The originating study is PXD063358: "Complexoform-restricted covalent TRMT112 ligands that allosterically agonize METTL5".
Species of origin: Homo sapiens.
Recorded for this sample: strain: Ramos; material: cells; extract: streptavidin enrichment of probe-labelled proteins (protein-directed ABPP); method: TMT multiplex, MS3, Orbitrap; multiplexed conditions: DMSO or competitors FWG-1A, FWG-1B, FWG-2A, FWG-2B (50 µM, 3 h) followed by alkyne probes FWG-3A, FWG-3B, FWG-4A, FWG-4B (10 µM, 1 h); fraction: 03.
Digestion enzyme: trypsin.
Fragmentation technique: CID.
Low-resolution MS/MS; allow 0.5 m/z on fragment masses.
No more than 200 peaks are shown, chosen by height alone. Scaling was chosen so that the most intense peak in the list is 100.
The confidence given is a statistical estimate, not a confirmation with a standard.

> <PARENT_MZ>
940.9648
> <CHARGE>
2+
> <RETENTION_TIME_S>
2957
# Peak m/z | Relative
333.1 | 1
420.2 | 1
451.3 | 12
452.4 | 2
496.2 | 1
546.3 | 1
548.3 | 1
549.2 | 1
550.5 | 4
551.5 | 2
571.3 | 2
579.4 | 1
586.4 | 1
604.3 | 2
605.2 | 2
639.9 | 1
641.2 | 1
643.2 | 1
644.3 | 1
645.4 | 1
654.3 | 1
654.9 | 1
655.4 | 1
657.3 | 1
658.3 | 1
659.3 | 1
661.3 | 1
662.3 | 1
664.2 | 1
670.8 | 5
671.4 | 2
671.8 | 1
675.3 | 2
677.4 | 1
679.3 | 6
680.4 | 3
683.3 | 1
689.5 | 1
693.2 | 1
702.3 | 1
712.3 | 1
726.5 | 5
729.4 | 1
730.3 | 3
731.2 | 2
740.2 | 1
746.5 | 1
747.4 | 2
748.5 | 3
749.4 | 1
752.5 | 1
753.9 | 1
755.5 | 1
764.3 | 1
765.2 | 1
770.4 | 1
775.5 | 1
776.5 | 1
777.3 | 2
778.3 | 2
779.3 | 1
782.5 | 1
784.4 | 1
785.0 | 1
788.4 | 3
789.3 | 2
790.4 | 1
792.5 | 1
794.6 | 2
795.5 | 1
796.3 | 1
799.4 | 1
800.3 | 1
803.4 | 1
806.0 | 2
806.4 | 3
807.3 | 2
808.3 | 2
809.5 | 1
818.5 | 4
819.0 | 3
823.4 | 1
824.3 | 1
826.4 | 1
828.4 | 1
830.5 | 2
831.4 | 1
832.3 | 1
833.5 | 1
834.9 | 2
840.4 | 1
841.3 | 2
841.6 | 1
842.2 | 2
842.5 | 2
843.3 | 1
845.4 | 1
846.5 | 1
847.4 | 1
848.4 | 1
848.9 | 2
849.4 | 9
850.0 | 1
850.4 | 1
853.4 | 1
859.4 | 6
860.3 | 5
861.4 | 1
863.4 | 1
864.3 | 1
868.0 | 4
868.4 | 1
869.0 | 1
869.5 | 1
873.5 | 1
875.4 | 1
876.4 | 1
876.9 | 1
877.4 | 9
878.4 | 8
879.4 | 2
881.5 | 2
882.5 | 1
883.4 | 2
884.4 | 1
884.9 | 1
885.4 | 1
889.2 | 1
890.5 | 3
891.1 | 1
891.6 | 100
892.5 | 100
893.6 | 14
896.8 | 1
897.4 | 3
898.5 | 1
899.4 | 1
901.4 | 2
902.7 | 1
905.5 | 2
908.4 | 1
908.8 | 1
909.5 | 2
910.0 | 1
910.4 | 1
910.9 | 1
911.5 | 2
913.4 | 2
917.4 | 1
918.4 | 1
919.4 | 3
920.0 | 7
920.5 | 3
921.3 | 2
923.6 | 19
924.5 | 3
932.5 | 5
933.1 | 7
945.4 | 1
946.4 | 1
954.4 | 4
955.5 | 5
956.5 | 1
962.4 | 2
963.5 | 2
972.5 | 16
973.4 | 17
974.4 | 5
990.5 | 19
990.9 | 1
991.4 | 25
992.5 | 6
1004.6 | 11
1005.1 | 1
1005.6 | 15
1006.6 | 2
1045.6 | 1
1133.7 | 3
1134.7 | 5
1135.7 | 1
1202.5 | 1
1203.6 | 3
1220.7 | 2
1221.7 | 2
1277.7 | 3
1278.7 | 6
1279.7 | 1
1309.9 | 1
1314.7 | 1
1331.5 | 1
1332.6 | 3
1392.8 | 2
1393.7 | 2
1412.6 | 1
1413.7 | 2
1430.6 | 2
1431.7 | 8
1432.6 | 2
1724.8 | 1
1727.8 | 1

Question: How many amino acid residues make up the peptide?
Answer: Peptide length = 15 residues.

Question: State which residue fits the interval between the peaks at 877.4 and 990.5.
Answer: The separation is 113.1, consistent with leucine or isoleucine (L/I) at residue mass 113.1.

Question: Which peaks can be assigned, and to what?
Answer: 451.3 y1 +K(+304.21) | 550.5 y2 +V | 679.3 y3 +E | 891.6 y5 +PD | 1004.6 y6 +I | 1133.7 y7 +E | 1277.7 y9 +GS | 604.3 b6 | 877.4 b9 +GSE | 990.5 b10 +I | 1430.6 b14 | 1203.6 y8-NH3 | 730.3 b8-H2O | 859.4 b9-H2O | 972.5 b10-H2O | 973.4 b10-NH3 | 1413.7 b14-NH3 | 452.4 y1 13C | 680.4 y3 13C | 731.2 b8-H2O 13C | 974.4 b10-NH3 13C

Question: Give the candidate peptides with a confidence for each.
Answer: LASGC(+57.02)DGSEIPDEVK(+304.21) (confidence 99%)